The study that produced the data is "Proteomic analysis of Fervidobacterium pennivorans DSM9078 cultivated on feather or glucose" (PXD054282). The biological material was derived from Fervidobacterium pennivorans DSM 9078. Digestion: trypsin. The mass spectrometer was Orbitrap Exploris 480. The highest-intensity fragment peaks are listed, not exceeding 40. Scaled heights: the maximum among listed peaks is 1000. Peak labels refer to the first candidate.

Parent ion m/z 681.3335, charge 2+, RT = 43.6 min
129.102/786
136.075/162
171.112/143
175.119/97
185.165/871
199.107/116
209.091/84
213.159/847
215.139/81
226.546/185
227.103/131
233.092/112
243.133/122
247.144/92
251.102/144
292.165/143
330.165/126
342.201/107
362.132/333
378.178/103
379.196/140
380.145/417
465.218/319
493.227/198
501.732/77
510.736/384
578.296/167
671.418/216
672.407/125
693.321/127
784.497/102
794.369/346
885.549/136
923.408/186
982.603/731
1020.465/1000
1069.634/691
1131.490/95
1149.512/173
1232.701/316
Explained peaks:
- 378.178: y3 +C[+57.0215]AK
- 465.218: y4 +S
- 578.296: y5 +L
- 693.321: y6 +D
- 794.369: y7 +T
- 923.408: y8 +E
- 1020.465: y9 +P
- 510.736: y9 2+
- 1149.512: y10 +Q[+0.9840]
- 213.159: b2 +VL
- 342.201: b3 +Q[+0.9840]
- 129.102: y1-H2O
- 501.732: y9-H2O 2+
- 1131.490: y10-H2O
- 185.165: a2
- 199.107: int Q[+0.9840]P-CO
- 215.139: int LQ[+0.9840]-CO
- 227.103: int Q[+0.9840]P
- 243.133: int LQ[+0.9840]
- 330.165: int TDL
Rank 1: VLQ[+0.9840]PETDLSC[+57.0215]AK
Confidence: 0.99
Molecular formula: C57H96N14O22S
Calculated mass: 1360.6544 Da
Precursor error: -1.5 ppm
Bonds covered: 8 of 11
Taxon: Fervidobacterium pennivorans
Residues whose order the peaks leave open: V1-L2, C10-K12